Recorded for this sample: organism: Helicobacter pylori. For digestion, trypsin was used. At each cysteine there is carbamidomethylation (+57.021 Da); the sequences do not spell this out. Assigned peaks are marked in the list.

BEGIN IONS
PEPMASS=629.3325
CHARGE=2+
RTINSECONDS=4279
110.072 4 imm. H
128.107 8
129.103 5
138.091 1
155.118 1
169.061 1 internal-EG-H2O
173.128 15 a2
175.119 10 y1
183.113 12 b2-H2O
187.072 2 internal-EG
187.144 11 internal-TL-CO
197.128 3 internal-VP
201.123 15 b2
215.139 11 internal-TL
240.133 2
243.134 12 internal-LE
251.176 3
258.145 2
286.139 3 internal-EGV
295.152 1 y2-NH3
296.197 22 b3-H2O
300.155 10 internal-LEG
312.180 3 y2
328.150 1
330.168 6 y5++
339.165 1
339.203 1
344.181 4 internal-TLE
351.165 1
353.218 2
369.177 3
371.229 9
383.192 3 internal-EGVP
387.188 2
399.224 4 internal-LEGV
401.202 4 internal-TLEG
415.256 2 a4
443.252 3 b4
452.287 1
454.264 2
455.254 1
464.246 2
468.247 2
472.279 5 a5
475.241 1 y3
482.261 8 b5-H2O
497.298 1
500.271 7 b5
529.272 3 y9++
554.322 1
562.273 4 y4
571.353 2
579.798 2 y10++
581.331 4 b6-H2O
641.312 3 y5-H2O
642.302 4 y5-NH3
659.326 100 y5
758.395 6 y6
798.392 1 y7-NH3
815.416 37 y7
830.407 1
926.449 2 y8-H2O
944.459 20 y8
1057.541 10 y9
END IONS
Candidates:
1) VTLEGVPSYHR (prob. 99%)
Mods: none; Molecular formula: C56H88N16O17; Calculated monoisotopic mass: 1256.6513 Da; Precursor error: -0.7 ppm; Intensity explained: 87%; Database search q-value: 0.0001; Observed mass: 1256.650 Da; Order not fixed by the main ion series: none